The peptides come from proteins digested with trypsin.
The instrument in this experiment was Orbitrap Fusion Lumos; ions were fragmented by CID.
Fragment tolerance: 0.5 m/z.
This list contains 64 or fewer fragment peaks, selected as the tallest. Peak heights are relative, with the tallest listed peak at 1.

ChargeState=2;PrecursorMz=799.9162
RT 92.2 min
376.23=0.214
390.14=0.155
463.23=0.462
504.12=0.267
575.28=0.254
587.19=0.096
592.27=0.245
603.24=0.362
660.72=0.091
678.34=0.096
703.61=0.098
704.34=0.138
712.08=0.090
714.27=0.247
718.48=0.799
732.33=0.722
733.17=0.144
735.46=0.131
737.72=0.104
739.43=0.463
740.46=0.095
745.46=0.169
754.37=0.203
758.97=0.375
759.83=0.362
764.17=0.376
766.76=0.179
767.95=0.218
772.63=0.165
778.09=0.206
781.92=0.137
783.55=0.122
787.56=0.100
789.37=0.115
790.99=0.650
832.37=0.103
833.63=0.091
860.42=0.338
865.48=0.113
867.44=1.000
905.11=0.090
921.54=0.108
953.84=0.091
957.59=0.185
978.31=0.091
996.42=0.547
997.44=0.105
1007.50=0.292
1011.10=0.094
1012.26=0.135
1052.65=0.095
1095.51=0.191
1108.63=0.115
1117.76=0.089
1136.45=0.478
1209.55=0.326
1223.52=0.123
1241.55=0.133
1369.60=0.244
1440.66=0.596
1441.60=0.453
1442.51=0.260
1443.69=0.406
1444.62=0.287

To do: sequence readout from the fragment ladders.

Neutral mass 1597.818 Da (precursor m/z 799.9162, 2+).

Here is the y series, read from the C-terminus and starting from water plus a proton (19.018):
y1 376.23: +357.21 = K(+229.16)
y2 463.23: +87.00 = S
y3 592.27: +129.04 = E
y4 739.43: +147.16 = F
y? 867.44: +128.01 = a mass that would fit Q, or A + G
y? 996.42: +128.98 = E
y? 1095.51: +99.09 = V
y? 1209.55: +114.04 = N
The whole peptide (MH+) lies 389.28 above the last y ion, matching C(+57.02) with the terminal +229.16

b ions read from the N-terminal end; the starting point is a proton (1.007):
b1 390.14: +389.13 = C(+57.02) with the terminal +229.16
b2 504.12: +113.98 = N
b3 603.24: +99.12 = V
b4 732.33: +129.09 = E
b5 789.37: +57.04 = G
b6 860.42: +71.05 = A
b7 1007.50: +147.08 = F
b8 1136.45: +128.95 = E
b9 1223.52: +87.07 = S
The gap from the last b ion to the whole peptide (MH+, less water) is 357.29, which corresponds to K(+229.16)

It matches [TMT6plex]-C[Carbamidomethyl]NVEGAFESK[TMT6plex], which is 1597.818 Da by calculation.

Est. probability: 99%
Assignments: y1 at 376.23 | y2 at 463.23 | y3 at 592.27 | y4 at 739.43 | y6 at 867.44 | y7 at 996.42 | y8 at 1095.51 | y9 at 1209.55 | b1 at 390.14 | b2 at 504.12 | b3 at 603.24 | b4 at 732.33 | b5 at 789.37 | b6 at 860.42 | b7 at 1007.50 | b8 at 1136.45 | b9 at 1223.52 | b4-H2O at 714.27 | a4 at 704.34 | a6 at 832.37 | a3 or y3-NH3 at 575.28 | p-H2O++ at 790.99 | b4 isotope at 733.17 | y4 isotope at 740.46 | y7 isotope at 997.44